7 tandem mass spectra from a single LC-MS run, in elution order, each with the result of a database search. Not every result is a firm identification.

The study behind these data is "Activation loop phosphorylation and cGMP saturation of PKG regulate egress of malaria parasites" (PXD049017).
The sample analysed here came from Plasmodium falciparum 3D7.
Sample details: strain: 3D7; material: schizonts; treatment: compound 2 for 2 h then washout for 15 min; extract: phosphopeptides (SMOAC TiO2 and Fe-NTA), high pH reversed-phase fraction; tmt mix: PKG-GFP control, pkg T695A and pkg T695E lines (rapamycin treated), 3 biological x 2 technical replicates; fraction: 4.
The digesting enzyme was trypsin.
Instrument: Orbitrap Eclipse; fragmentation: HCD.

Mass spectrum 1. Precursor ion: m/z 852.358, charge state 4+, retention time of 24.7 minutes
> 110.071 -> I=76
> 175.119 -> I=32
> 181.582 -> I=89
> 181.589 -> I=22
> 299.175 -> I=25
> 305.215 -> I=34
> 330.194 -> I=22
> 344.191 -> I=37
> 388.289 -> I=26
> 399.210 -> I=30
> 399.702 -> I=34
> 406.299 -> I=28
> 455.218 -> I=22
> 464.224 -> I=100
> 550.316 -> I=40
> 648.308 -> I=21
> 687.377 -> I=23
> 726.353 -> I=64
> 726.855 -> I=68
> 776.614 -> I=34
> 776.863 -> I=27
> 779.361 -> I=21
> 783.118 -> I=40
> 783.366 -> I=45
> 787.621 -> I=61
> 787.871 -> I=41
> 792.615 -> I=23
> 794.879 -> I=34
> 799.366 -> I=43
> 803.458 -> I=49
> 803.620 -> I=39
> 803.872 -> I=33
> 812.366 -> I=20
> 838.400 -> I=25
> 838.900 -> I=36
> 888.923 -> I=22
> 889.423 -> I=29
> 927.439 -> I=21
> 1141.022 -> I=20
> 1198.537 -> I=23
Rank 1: [TMTpro]-GTSHM[Oxidation]DS[Phospho]SSNQTSHGVIS[Phospho]ADEGRGEHSR
Probability correct: 0.30
Could also be: [TMTpro]-GTSHM[Oxidation]DSS[Phospho]SNQTSHGVIS[Phospho]ADEGRGEHSR [0.30]; [TMTpro]-GTSHM[Oxidation]DSSS[Phospho]NQTSHGVIS[Phospho]ADEGRGEHSR [0.25]; something else [0.15]
Localization is not certain.
From protein: Glideosome-associated protein 40, putative (PF3D7_0515700, Q8I3V1)
Neutral mass: 3405.403 Da
What each peak is under the best match:
175.119 y1
399.210 y3
399.702 y7++
927.439 y8
464.224 y8++
550.316 b3
687.377 b4
344.191 b4++
455.218 y8-H2O++
648.308 y12-H3PO4++
726.353 y14-H3PO4++
794.879 y15-H3PO4++
838.400 y16-H3PO4++
888.923 y17-H3PO4++
110.071 immonium H
305.215 intact tag
726.855 y14-H3PO4++ M+1
838.900 y16-H3PO4++ M+1
889.423 y17-H3PO4++ M+1

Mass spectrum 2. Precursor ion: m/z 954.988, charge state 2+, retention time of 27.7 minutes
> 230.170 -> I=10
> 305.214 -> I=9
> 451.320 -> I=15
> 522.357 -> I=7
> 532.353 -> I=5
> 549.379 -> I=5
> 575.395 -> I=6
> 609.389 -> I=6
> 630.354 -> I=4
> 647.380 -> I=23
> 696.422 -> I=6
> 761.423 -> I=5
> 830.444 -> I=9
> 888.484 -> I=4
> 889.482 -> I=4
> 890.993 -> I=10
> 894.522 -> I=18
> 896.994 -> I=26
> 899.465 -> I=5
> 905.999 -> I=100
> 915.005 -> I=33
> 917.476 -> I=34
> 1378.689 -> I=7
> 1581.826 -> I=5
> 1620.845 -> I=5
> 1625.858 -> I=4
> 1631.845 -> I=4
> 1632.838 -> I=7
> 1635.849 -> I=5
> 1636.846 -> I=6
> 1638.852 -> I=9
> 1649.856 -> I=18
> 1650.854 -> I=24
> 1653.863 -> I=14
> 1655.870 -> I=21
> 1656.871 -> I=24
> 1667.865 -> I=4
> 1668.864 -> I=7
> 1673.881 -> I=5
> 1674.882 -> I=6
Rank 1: [TMTpro]-ARDGGSS[Phospho]PTSSAK[TMTpro]
Probability correct: 0.80
Could also be: [TMTpro]-ARDGGS[Phospho]SPTSSAK[TMTpro] [0.20]
Localization is not certain.
From protein: Probable ATP-dependent 6-phosphofructokinase (PF3D7_0915400, Q8I2Z8)
Neutral mass: 1907.961 Da
What each peak is under the best match:
451.320 y1
522.357 y2
609.389 y3
696.422 y4
894.522 y6
532.353 b2
647.380 b3
761.423 b5
630.354 b3-NH3
830.444 b6-H2O
917.476 b7-H3PO4
905.999 precursor-H3PO4++
305.214 intact tag

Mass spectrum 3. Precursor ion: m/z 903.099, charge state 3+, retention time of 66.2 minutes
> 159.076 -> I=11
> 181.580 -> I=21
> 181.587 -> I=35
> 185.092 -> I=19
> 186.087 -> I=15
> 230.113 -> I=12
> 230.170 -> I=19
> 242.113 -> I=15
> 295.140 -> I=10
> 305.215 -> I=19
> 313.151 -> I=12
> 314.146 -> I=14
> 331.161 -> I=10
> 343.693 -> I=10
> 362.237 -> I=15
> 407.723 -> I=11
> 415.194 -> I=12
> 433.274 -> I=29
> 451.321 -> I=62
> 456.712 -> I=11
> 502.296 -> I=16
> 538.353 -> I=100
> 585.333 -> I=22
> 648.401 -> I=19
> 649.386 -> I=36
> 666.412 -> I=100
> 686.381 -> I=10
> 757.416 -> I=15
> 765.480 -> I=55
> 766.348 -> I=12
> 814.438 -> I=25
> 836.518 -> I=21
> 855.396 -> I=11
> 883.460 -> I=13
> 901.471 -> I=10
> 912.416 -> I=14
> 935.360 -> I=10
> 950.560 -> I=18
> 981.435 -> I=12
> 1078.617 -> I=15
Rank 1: [TMTpro]-GAS[Phospho]T[Phospho]TAGSTTGATTGANAVQSK[TMTpro]
Probability correct: 0.75
Could also be: [TMTpro]-GAS[Phospho]TT[Phospho]AGSTTGATTGANAVQSK[TMTpro] [0.20]
Localization is not certain.
From protein: Knob-associated histidine-rich protein (PF3D7_0202000, Q9TY99)
Neutral mass: 2706.275 Da
What each peak is under the best match:
451.321 y1
538.353 y2
666.412 y3
765.480 y4
836.518 y5
950.560 y6
1078.617 y8
362.237 b1
433.274 b2
648.401 y3-H2O
649.386 y3-NH3
502.296 b3-H3PO4
855.396 b6-H3PO4
935.360 b6-H2O
912.416 b7-H3PO4
159.076 internal TG
186.087 internal AN
230.113 internal TAG
314.146 internal GANA
331.161 internal TTGA
305.215 intact tag

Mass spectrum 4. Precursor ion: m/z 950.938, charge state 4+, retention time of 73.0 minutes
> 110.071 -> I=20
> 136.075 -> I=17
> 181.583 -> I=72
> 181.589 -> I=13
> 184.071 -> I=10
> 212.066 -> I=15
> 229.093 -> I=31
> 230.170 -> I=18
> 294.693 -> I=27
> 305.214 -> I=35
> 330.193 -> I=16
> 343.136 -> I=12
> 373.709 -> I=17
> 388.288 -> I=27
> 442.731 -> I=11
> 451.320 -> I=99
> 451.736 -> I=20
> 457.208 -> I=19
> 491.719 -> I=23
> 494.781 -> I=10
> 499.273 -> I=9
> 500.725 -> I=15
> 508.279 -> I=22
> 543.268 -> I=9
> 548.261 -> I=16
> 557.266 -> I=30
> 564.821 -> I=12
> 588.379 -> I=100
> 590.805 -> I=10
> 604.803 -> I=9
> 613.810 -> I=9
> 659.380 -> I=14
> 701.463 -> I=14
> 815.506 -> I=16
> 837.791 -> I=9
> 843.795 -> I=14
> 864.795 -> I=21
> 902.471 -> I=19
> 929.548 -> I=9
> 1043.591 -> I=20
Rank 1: [TMTpro]-RES[Phospho]SS[Phospho]SLLYNNNNNNNMNNINNNIHK[TMTpro]
Probability correct: 0.65
Could also be: [TMTpro]-RES[Phospho]SSS[Phospho]LLYNNNNNNNMNNINNNIHK[TMTpro] [0.10]; [TMTpro]-RESS[Phospho]S[Phospho]SLLYNNNNNNNMNNINNNIHK[TMTpro] [0.10]; [TMTpro]-RES[Phospho]S[Phospho]SSLLYNNNNNNNMNNINNNIHK[TMTpro] [0.05]
Localization is not certain.
From protein: Clathrin light chain (PF3D7_1435500, Q8ILA9)
Neutral mass: 3799.723 Da
What each peak is under the best match:
451.320 y1
588.379 y2
294.693 y2++
701.463 y3
815.506 y4
929.548 y5
1043.591 y6
659.380 b3-H3PO4
330.193 b3-H3PO4++
373.709 b4-H3PO4++
457.208 b5-H3PO4++
500.725 b6-H3PO4++
557.266 b7-H3PO4++
613.810 b8-H3PO4++
229.093 internal NN
343.136 internal NNN
110.071 immonium H
136.075 immonium Y
305.214 intact tag

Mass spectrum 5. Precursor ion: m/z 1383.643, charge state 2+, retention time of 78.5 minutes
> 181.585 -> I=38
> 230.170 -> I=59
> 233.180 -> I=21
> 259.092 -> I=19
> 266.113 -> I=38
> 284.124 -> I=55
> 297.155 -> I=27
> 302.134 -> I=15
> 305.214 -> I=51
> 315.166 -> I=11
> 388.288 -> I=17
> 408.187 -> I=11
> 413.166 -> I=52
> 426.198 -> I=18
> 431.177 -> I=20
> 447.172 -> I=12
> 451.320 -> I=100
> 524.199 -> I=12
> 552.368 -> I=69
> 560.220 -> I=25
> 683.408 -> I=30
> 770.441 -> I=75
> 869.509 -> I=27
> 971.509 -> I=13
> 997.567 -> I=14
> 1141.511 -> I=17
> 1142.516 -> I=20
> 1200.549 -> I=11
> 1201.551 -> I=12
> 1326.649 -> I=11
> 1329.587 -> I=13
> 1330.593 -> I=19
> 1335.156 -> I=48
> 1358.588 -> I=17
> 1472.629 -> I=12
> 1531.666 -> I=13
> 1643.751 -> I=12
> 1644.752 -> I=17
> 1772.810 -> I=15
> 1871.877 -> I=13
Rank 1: [Acetyl]-ASTEEVS[Phospho]QERSENSIQVSMTK[TMTpro]
Probability correct: 0.65
Could also be: [Acetyl]-ASTEEVSQERSENS[Phospho]IQVSMTK[TMTpro] [0.15]; [Acetyl]-ASTEEVSQERS[Phospho]ENSIQVSMTK[TMTpro] [0.15]
Localization is not certain.
From protein: Endonuclease ALBA3 (ALBA3, Q8IJX8)
Neutral mass: 2765.271 Da
What each peak is under the best match:
451.320 y1
552.368 y2
683.408 y3
770.441 y4
869.509 y5
997.567 y6
302.134 b3
431.177 b4
560.220 b5
284.124 b3-H2O
413.166 b4-H2O
1141.511 b10-H3PO4
259.092 internal EE
297.155 internal NSI-H2O
315.166 internal NSI
447.172 internal STEE
305.214 intact tag
1142.516 b10-H3PO4 M+1

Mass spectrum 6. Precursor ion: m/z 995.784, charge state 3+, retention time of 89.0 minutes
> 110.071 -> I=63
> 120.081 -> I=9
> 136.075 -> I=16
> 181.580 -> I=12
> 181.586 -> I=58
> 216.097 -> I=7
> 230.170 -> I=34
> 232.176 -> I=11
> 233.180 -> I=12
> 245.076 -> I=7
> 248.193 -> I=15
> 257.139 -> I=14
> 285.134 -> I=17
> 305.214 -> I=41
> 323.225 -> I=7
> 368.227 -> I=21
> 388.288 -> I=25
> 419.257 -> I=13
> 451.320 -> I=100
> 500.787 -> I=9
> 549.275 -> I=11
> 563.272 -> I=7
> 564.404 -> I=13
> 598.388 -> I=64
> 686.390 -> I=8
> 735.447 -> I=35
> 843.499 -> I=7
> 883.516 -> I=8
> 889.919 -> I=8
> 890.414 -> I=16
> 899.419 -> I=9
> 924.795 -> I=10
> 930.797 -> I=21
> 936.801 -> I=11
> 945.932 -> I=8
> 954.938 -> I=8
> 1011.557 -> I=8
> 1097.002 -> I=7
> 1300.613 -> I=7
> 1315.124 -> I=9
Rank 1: [TMTpro]-SRS[Phospho]S[Phospho]NNIYTNEEDEFHFK[TMTpro]
Probability correct: 0.30
Could also be: [TMTpro]-S[Phospho]RS[Phospho]SNNIYTNEEDEFHFK[TMTpro] [0.25]; [TMTpro]-S[Phospho]RSS[Phospho]NNIYTNEEDEFHFK[TMTpro] [0.25]; something else [0.20]
Localization is not certain.
Neutral mass: 2984.330 Da
What each peak is under the best match:
451.320 y1
598.388 y2
735.447 y3
368.227 y3++
1011.557 y5
563.272 b7-H3PO4++
216.097 internal TN
245.076 internal ED
257.139 internal FH-CO
285.134 internal FH
110.071 immonium H
120.081 immonium F
136.075 immonium Y
305.214 intact tag

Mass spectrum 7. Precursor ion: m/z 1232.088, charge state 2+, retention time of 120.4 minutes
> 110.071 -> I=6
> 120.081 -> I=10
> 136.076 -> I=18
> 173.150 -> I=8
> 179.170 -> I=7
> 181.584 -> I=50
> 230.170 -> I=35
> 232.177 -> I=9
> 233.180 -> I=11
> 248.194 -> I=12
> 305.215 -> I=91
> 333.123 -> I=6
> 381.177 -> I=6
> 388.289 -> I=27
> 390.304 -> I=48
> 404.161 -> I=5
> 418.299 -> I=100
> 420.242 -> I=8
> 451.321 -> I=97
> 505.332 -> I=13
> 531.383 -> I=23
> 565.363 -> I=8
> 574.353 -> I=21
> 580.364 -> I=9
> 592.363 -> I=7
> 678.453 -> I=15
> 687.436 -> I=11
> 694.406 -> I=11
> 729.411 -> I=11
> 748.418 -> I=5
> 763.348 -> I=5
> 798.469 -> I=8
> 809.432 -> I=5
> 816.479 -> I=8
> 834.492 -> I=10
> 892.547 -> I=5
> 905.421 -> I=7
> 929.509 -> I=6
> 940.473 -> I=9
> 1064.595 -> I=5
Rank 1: [TMTpro]-ISSIEMVS[Phospho]YEMDENK[TMTpro]
Probability correct: 0.75
Could also be: [TMTpro]-ISSIEMVSY[Phospho]EMDENK[TMTpro] [0.20]
Localization is not certain.
From protein: glutamate--cysteine ligase (PF3D7_0918900, Q8I2W4)
Neutral mass: 2462.161 Da
What each peak is under the best match:
451.321 y1
565.363 y2
694.406 y3
809.432 y4
940.473 y5
418.299 b1
505.332 b2
592.363 b3
834.492 b5
1064.595 b7
574.353 b3-H2O
687.436 b4-H2O
816.479 b5-H2O
390.304 a1
136.076 immonium Y
305.215 intact tag